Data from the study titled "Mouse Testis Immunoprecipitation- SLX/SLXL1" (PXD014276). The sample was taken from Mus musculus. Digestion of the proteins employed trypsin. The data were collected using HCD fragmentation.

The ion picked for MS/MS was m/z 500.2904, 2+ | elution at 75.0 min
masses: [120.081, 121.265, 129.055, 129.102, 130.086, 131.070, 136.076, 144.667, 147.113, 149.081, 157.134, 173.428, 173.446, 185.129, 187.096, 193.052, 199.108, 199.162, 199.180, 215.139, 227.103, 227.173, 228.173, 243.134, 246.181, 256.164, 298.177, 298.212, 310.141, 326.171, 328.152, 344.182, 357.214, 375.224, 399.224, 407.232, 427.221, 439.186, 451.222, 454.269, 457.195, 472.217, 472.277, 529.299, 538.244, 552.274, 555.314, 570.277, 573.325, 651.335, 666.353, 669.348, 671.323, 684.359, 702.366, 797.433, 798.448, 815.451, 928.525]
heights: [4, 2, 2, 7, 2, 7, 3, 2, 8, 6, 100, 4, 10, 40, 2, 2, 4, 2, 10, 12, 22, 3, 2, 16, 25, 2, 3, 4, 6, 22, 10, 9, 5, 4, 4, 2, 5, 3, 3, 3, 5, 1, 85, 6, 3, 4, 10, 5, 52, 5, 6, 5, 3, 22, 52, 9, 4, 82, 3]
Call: ALLETPEVK (firm)
Molecular formula: C45H78N10O15 | Precursor mass error: +1.4 ppm | Backbone bonds with an ion: 7 of 8 | Protein: Coiled-coil domain-containing protein 13 (Ccdc13, D3YV10) | Residues: 200-208 | Organism: Mus musculus | Order not shown by the fragments: A1-L2
Assignments:
| m/z | ion |
|---|---|
| 129.102 | y1-H2O |
| 130.086 | y1-NH3 |
| 147.113 | y1 |
| 157.134 | a2 |
| 185.129 | b2 |
| 199.108 | internal-TP |
| 199.180 | internal-LL-CO |
| 215.139 | internal-LE-CO |
| 227.103 | internal-PE |
| 227.173 | internal-LL |
| 243.134 | internal-LE |
| 246.181 | y2 |
| 298.212 | b3 |
| 310.141 | internal-ETP-H2O |
| 326.171 | internal-PEV |
| 328.152 | internal-ETP |
| 344.182 | internal-LET |
| 357.214 | y3-H2O |
| 375.224 | y3 |
| 399.224 | y7-H2O(2+) |
| 427.221 | internal-TPEV |
| 454.269 | y4-H2O |
| 457.195 | internal-ETPE |
| 472.277 | y4 |
| 555.314 | y5-H2O |
| 573.325 | y5 |
| 684.359 | y6-H2O |
| 702.366 | y6 |
| 797.433 | y7-H2O |
| 815.451 | y7 |